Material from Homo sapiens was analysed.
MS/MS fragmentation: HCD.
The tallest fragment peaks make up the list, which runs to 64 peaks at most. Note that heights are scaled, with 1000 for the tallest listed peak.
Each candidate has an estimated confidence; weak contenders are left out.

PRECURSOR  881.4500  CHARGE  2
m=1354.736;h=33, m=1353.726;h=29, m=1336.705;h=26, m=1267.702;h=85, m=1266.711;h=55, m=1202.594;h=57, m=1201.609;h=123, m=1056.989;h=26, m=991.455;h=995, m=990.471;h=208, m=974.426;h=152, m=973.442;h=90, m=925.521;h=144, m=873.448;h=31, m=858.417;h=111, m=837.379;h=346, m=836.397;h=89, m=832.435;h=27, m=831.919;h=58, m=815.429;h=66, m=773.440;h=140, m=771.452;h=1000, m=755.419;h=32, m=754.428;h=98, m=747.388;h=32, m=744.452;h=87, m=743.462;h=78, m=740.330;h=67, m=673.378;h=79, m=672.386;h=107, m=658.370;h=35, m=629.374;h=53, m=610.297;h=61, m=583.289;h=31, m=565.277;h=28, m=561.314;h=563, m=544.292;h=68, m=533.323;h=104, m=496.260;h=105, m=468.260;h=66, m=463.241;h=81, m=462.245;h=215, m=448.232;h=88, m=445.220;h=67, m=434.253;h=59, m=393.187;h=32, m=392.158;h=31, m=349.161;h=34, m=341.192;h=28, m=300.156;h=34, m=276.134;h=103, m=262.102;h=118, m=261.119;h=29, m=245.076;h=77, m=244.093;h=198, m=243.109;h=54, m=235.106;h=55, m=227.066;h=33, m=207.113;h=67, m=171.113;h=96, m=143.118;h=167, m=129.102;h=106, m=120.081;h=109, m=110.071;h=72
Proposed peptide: VPNHLPLPGPPFSFQ[+0.9840]N
Reliability: more likely than not
Next best: VPNHLPLPGPPFSFQN[+0.9840] [less likely]
Same sequence; the site is what is uncertain.
Source protein: KN motif and ankyrin repeat domain-containing protein 4 (KANK4, Q5T7N3); Species: Homo sapiens; Neutral mass: 1760.885 Da
Explained peaks for the first candidate: 262.102 y(2)+; 740.330 y(6)+; 837.379 y(7)+; 991.455 y(9)+; 1201.609 y(11)+; 831.919 y(15)++; 448.232 b(4)+; 561.314 b(5)+; 658.370 b(6)+; 771.452 b(7)+; 925.521 b(9)+; 1266.711 b(12)+; 1353.726 b(13)+; 815.429 b(15)++; 244.093 y(2)-H2O+; 245.076 y(2)-NH3+; 973.442 y(9)-H2O+; 974.426 y(9)-NH3+; 544.292 b(5)-NH3+; 754.428 b(7)-NH3+; 1336.705 b(13)-NH3+; 533.323 a(5)+; 743.462 a(7)+; 207.113 internal FS-CO; 235.106 internal FS; 349.161 internal PNH; 462.245 internal PNHL; 496.260 internal PGPPF; 583.289 internal PGPPFS; 672.386 internal PNHLPL; 110.071 immonium H; 120.081 immonium F; 1354.736 b(13)+ isotope